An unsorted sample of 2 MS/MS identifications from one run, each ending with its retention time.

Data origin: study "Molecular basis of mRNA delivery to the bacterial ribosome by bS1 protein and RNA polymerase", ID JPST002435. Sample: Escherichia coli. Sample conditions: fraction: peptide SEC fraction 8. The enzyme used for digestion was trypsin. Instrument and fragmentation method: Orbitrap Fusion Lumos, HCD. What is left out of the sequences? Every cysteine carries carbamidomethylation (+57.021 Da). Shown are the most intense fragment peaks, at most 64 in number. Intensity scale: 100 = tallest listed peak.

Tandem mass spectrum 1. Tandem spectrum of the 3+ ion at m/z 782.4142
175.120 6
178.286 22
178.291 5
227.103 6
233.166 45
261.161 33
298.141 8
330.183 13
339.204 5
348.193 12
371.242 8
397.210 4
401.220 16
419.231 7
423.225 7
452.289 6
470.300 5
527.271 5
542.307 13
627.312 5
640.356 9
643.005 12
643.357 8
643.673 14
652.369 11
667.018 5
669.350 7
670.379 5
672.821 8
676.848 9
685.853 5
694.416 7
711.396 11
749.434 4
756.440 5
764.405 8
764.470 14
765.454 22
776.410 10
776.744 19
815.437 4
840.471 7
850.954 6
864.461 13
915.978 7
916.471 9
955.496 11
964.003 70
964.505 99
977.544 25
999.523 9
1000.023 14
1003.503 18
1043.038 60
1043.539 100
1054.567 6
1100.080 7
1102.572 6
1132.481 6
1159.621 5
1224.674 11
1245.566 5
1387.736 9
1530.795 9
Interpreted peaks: y4 (527.271) | y5 +L (640.356) | y7 +SI (840.471) | y8 +D (955.496) | y9 +V (1054.567) | y11 +GL (1224.674) | y12 +Y (1387.736) | y13 +E(me) (1530.795) | y15++ +AV (850.954) | y17++ +PE (964.003) | y18++ +A (999.523) | y19++ +S (1043.038) | b2 +FL (261.161) | b3 +S (348.193) | b4 +A (419.231) | b8 (815.437) | y12-NH3++ (685.853) | b3-H2O (330.183) | b4-H2O (401.220) | b6-H2O (627.312) | a2 (233.166) | precursor-H2O+++ (776.410) | precursor-NH3+++ (776.744) | PE internal (227.103) | APE internal (298.141) | PEAV internal (397.210) | y17++ isotope (964.505) | y18++ isotope (1000.023) | y19++ isotope (1043.539)
Candidates: {"FLSAPEAVE(me)YGLVDSILTHRN": "fairly confident"}
RT (min): 98.0

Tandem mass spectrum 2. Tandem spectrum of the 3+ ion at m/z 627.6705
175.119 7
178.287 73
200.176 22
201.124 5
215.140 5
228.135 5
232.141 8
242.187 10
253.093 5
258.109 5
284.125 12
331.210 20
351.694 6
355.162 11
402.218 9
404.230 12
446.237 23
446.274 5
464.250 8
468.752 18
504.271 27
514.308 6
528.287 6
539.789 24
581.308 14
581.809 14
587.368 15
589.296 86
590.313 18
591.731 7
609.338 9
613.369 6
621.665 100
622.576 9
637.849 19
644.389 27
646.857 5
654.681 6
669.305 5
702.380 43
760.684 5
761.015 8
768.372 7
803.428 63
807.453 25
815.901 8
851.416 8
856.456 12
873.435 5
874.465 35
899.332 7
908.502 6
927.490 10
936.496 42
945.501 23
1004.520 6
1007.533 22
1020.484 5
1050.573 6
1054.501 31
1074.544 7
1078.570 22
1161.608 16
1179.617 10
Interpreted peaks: y1 +R (175.119) | y2 +G (232.141) | y3 +V (331.210) | y4 +D (446.237) | y5 +E(me) (589.296) | y6 +L (702.380) | y6++ (351.694) | y7 +T (803.428) | y7++ (402.218) | y8 +A (874.465) | y9 +A (945.501) | y10 +E (1074.544) | b5 (587.368) | b6 +G (644.389) | b7 +Y (807.453) | b7++ (404.230) | b8 +E (936.496) | b8++ (468.752) | b9 +A (1007.533) | b9++ (504.271) | b10 +A (1078.570) | b10++ (539.789) | b11 +T (1179.617) | b11++ (590.313) | b12++ +L (646.857) | y8-H2O (856.456) | y9-H2O (927.490) | y9-H2O++ (464.250) | b11-H2O (1161.608) | b11-H2O++ (581.308) | b12-H2O++ (637.849) | a8 (908.502) | a10 (1050.573) | precursor-H2O+++ (621.665) | TL internal (215.140) | b11-H2O++ isotope (581.809)
Candidates: {"RFGLLGYEAATLE(me)DVGR": "fairly confident"}
RT (min): 70.7